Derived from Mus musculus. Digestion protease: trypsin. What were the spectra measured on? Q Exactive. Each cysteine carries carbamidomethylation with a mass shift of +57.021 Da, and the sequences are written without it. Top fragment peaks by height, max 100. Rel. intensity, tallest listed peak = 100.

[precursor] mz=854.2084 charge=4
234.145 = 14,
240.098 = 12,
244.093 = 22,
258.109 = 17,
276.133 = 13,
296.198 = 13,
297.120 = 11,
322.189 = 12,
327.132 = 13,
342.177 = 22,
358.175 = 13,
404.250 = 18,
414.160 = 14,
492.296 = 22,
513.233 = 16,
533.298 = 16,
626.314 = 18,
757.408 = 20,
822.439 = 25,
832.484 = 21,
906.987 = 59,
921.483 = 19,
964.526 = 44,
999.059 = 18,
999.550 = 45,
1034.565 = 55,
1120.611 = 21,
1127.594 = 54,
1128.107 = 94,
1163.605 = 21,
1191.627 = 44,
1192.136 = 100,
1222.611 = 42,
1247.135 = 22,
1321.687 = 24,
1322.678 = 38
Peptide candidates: {"LSDQTVLFQGAGEAALGIAHLVVMAMEKEGLSK": 0.90}
PTMs: none
Molecular formula: C150H249N39O47S2
Calculated mass: 3412.7734 Da
Intensity explained: 58%
Backbone bonds with an ion: 12 of 32
Protein match: NADP-dependent malic enzyme (Me1, P06801)
Measured neutral mass: 3412.804 Da
Order not fixed by the main ion series: L1-L7, F8-Q9, G10-A11, G12-E13, A15-L16, G17-L21, V23-A25, M26-K28, G30-L31, S32-K33
Peak assignments: 234.145 = y2; 404.250 = y4; 533.298 = y5; 921.483 = y8; 1222.611 = y11; 1321.687 = y12; 906.987 = y17(2+); 999.059 = y19(2+); 1034.565 = y20(2+); 1127.594 = y22(2+); 1191.627 = y24(2+); 757.408 = b7; 322.189 = y6-H2O(2+); 1247.135 = y25-NH3(2+); 626.314 = b6-H2O; 240.098 = int AGE-H2O; 244.093 = int DQ; 258.109 = int AGE; 276.133 = int FQ; 1192.136 = y24(2+)+i